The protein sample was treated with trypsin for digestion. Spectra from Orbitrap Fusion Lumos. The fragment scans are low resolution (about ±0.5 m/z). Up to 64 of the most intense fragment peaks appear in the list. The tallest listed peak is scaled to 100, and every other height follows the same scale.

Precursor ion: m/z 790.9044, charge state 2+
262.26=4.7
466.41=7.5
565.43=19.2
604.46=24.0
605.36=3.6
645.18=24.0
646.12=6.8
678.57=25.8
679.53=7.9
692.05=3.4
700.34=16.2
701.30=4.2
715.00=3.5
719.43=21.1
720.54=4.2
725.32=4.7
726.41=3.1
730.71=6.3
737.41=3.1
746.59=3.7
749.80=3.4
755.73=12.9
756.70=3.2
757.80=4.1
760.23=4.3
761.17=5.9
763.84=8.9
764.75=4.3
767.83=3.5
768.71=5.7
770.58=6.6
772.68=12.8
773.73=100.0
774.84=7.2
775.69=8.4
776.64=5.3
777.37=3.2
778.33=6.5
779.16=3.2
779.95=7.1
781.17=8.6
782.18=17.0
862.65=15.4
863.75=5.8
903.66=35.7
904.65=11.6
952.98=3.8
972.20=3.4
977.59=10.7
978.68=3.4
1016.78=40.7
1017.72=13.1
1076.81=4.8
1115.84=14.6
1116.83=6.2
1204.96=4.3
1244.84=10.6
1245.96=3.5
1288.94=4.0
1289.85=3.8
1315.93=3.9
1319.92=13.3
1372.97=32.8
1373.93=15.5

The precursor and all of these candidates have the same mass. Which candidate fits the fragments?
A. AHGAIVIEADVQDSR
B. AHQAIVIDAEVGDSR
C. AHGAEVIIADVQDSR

The answer is C. The b and y ions that match come to 12 for A, 6 for B and 18 for C.

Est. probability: 99%
Annotation:
1016.78: y9
903.66: y8
1372.97: y13
678.57: b7
604.46: y5
719.43: y6
565.43: b6
782.18: precursor-H2O 2+
1373.93: y13 isotope
862.65: b9
1115.84: y10
1319.92: b13
1017.72: y9 isotope
755.73: y14 2+
904.65: y8 isotope
977.59: b10
1244.84: y11
679.53: b7 isotope
466.41: b5
1116.83: y10 isotope
863.75: b9 isotope
1076.81: b11
262.26: y2
1204.96: b12
720.54: y6 isotope
1315.93: y12
605.36: y5 isotope
1245.96: y11 isotope
978.68: b10 isotope